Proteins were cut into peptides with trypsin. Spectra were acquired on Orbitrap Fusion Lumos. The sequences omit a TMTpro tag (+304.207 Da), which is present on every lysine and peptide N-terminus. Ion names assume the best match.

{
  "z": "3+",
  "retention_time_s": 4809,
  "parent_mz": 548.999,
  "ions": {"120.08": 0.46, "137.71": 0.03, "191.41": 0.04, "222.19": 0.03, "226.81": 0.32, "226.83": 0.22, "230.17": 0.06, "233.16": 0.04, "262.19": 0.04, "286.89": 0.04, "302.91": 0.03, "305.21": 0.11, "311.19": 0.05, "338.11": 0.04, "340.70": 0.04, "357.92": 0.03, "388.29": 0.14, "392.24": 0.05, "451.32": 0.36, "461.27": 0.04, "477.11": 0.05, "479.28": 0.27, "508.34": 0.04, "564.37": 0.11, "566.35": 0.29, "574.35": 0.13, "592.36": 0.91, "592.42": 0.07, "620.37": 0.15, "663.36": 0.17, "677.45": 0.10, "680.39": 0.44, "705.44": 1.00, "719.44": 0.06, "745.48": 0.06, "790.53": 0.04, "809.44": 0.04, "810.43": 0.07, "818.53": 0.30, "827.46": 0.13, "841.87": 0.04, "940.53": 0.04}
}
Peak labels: 451.32 is y1 | 566.35 is y2 | 680.39 is y3 | 340.70 is y3 2+ | 827.46 is y4 | 392.24 is b1 | 479.28 is b2 | 592.36 is b3 | 705.44 is b4 | 818.53 is b5 | 663.36 is y3-NH3 | 810.43 is y4-NH3 | 461.27 is b2-H2O | 574.35 is b3-H2O | 564.37 is a3 | 677.45 is a4 | 790.53 is a5 | 120.08 is imm F | 305.21 is intact tag
Ranked matches:
1. SSLLLFNDK 99%
Mods: only the fixed ones
Chemical formula: C63[13C]14H127N13[15N]4O21
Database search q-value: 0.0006
Neutral mass: 1643.975 Da
Order not shown by the fragments: none